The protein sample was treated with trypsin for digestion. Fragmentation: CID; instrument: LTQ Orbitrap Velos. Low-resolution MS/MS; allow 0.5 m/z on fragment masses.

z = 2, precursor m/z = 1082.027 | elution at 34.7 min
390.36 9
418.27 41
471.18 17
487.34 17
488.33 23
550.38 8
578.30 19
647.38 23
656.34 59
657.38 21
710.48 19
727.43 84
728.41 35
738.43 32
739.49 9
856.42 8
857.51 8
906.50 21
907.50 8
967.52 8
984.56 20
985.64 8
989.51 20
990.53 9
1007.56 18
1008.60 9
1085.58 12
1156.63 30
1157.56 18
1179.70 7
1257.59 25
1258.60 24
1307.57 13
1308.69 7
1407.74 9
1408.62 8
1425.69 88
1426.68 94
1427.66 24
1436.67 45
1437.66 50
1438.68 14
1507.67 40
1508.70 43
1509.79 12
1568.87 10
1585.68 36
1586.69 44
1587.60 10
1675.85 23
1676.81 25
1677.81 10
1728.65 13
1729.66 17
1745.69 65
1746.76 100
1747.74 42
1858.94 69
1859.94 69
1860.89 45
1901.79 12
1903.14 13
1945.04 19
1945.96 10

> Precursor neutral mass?
2162.039 Da. Working: subtract the proton mass 1.00728 from the m/z, then multiply by 2.

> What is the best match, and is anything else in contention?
{"(+304.21)-LC(+57.02)C(+57.02)PATATQEAPAPESR": "99%"}

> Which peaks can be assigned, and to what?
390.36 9 a1
418.27 41 b1
471.18 17 y4-NH3
487.34 17 n/a
488.33 23 y4
550.38 8 a2
578.30 19 b2
647.38 23 n/a
656.34 59 y6
657.38 21 y6 M+1
710.48 19 a3 or y7-NH3
727.43 84 y7
728.41 35 y7 M+1
738.43 32 b3
739.49 9 b3 M+1
856.42 8 y8
857.51 8 n/a
906.50 21 b5
907.50 8 b5 M+1
967.52 8 y9-NH3
984.56 20 y9
985.64 8 y9 M+1
989.51 20 b6-H2O
990.53 9 b6-H2O M+1
1007.56 18 b6
1008.60 9 b6 M+1
1085.58 12 y10
1156.63 30 y11
1157.56 18 y11 M+1
1179.70 7 b8
1257.59 25 y12
1258.60 24 y12 M+1
1307.57 13 b9
1308.69 7 b9 M+1
1407.74 9 y14-H2O
1408.62 8 n/a
1425.69 88 y14
1426.68 94 y14 M+1
1427.66 24 n/a
1436.67 45 b10
1437.66 50 n/a
1438.68 14 n/a
1507.67 40 b11
1508.70 43 b11 M+1
1509.79 12 n/a
1568.87 10 n/a
1585.68 36 y15
1586.69 44 b12-H2O
1587.60 10 b12-H2O M+1
1675.85 23 b13
1676.81 25 b13 M+1
1677.81 10 n/a
1728.65 13 y16-NH3
1729.66 17 y16-NH3 M+1
1745.69 65 y16
1746.76 100 n/a
1747.74 42 n/a
1858.94 69 n/a
1859.94 69 n/a
1860.89 45 n/a
1901.79 12 b15
1903.14 13 n/a
1945.04 19 n/a
1945.96 10 n/a

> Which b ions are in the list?
b1, b2, b3, b5, b6, b8, b9, b10, b11, b13 and b15.

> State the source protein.
Zinc finger protein 428 (Zfp428, D4A7Q6, Rattus norvegicus), residues 115 to 131.